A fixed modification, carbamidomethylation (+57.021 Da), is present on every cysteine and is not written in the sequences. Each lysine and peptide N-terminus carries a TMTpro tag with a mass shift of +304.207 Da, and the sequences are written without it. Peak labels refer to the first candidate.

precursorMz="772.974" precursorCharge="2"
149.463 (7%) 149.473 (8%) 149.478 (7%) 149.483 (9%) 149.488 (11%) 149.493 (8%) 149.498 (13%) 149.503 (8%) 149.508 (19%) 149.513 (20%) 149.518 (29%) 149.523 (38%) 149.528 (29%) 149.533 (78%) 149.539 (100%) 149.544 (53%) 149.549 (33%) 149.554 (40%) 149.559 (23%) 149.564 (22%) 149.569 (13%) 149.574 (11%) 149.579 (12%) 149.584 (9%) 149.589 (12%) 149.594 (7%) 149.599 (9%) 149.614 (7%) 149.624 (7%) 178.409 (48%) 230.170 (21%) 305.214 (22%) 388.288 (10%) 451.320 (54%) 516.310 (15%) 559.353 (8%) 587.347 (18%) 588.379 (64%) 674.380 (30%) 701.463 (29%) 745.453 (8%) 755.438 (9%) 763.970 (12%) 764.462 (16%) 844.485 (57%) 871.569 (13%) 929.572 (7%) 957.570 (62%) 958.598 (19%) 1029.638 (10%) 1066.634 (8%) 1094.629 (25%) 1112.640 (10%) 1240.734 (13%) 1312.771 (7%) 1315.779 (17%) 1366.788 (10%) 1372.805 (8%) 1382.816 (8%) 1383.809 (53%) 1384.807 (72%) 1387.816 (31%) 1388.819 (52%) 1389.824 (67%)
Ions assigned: 305.214 (cleaved tag); 451.320 (y1); 516.310 (b2); 559.353 (a3); 587.347 (b3); 588.379 (y2); 674.380 (b4); 701.463 (y3); 755.438 (b5-H2O); 763.970 (prec-H2O 2+); 764.462 (prec-NH3 2+); 844.485 (b6); 871.569 (y5); 929.572 (a7); 957.570 (b7); 958.598 (y6); 1029.638 (y7); 1066.634 (a8); 1094.629 (b8)
Leading candidate: PNASVALHK, probability 99%
Modified residues: only the fixed ones
Elemental formula: C57[13C]14H119N15[15N]4O18
Matched intensity: 31%
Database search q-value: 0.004
Source protein: 26S proteasome regulatory subunit 6B (PSMC4, P43686)
Protein positions: 126-134
Taxon: Homo sapiens
Neutral mass: 1543.933 Da

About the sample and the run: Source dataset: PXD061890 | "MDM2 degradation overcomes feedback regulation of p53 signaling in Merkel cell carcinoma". The sample is from Homo sapiens. Cleavage enzyme: trypsin. Setup: Orbitrap Fusion Lumos, HCD.